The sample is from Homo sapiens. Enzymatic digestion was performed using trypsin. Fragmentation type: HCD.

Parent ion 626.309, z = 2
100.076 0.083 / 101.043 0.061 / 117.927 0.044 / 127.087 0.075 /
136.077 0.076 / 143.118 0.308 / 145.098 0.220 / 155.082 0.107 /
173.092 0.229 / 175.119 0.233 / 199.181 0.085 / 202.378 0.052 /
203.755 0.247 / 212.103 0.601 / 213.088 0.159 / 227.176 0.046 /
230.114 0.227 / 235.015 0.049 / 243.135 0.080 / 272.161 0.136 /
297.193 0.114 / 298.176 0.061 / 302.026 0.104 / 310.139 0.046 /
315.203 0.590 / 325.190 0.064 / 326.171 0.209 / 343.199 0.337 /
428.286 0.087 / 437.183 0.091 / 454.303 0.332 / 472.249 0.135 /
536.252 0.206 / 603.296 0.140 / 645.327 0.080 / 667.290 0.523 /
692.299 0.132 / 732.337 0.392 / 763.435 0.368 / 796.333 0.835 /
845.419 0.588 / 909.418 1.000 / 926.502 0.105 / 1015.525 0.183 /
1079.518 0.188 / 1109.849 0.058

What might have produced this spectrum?
ATGIIEMVM(+15.99)DR
Assignment confidence: 0.99
Runners-up: n/a

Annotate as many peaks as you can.
145.10 a2, 155.08 b2-18, 173.09 b2, 175.12 y1, 199.18 int(II-28), 212.10 b3-18, 227.18 int(II), 230.11 b3, 243.14 int(IE), 272.16 int(TGI), 315.20 a4, 325.19 b4-18, 343.20 b4, 437.18 y3, 472.25 y4-64, 536.25 y4, 603.30 y5-64, 667.29 y5, 732.34 y6-64, 796.33 y6, 845.42 y7-64, 909.42 y7, 1015.53 y9-64, 1079.52 y9
Likely also present: DPIYPPDPPIK (2+, m/z 626.34): 213.09 b2, 326.17 b3, 454.30 y4, 763.44 y7, 926.50 y8